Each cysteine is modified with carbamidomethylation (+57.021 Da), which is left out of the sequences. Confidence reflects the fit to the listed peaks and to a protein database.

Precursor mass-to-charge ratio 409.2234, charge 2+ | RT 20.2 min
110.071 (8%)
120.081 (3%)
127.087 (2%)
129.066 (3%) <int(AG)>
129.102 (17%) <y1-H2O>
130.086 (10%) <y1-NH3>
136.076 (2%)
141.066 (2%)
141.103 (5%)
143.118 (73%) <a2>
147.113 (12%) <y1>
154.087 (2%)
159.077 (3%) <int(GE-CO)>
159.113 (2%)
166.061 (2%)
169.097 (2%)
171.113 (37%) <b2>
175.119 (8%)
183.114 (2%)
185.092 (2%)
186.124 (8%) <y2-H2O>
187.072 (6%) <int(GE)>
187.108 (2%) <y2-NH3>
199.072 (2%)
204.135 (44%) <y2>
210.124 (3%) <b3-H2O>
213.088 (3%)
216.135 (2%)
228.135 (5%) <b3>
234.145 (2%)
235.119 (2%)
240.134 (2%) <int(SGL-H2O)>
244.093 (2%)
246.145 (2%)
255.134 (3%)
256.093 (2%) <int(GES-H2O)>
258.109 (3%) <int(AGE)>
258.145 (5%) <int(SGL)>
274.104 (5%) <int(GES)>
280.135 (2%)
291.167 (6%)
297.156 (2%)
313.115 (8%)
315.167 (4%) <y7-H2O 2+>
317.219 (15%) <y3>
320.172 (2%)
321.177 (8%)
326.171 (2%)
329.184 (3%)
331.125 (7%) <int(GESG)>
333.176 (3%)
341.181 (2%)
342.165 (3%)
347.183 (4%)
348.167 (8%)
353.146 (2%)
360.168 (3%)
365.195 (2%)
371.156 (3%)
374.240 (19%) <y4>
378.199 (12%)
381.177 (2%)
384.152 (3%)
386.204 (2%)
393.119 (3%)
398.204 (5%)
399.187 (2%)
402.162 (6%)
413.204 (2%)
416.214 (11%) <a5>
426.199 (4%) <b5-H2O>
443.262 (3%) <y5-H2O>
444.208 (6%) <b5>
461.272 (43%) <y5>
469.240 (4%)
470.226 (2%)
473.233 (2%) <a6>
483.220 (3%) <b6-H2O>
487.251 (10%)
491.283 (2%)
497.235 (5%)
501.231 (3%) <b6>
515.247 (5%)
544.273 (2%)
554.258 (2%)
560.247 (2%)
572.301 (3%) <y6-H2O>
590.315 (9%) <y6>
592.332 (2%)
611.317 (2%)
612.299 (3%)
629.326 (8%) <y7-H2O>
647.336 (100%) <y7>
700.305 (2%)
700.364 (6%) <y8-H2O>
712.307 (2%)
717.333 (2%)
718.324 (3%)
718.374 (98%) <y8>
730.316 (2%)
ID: VAGESGLGK
Confidence: firm
PTMs: none
Error: -2.3 ppm
Matched intensity: 74%
Bond coverage: 8 of 8
Order not shown by the fragments: none

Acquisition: Organism: Homo sapiens. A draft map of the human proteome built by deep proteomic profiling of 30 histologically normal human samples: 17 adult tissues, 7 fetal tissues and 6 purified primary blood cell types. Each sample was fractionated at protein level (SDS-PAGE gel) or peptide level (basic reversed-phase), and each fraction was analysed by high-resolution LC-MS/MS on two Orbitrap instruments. Sample details: clinical group: histologically normal; time: adult; material: frontal cortex; extract: basic reversed-phase peptide fractionation; method: basic reversed-phase fractionation, LTQ Orbitrap Elite; fraction: 16. The experiment used HCD for fragmentation.